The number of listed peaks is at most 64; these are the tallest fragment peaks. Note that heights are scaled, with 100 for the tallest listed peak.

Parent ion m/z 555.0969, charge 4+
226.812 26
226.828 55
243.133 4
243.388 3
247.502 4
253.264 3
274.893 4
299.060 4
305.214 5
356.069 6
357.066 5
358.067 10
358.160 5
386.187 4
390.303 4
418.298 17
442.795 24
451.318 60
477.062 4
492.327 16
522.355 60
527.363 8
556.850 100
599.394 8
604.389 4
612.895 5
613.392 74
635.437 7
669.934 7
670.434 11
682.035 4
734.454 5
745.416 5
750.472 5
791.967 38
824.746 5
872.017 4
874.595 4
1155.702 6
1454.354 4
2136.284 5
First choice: [TMTpro]-FK[TMTpro]VELIEDLAK[TMTpro]
Assignment confidence: firm
Error: -0.8 ppm
Intensity explained: 67%
From protein: Threonine--tRNA ligase (thrS, Q6MML0)
Taxon: Bdellovibrio bacteriovorus
Fragment assignments:
mz,ion
556.850,b4++
613.392,b5++
451.318,y1+
522.355,y2+
791.967,b8++
442.795,b2++
492.327,b3++
670.434,b6++ isotope
635.437,y3+
669.934,b6++
750.472,y4+
734.454,b7++
305.214,tag ion
358.160,int. IED
243.133,int. EL
604.389,b5-H2O++

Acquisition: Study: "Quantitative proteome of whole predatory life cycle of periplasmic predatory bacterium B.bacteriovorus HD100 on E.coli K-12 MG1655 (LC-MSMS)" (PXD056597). Source species: Bdellovibrio bacteriovorus HD100. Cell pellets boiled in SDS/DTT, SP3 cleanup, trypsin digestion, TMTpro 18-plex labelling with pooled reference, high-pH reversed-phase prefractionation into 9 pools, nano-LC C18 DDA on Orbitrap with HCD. Recorded for this sample: strain: HD100 and K-12 MG1655; material: cell pellet; genotype: wild type; medium: Ca/HEPES buffer. The enzyme used for digestion was trypsin. MS/MS acquired on Orbitrap Fusion Lumos.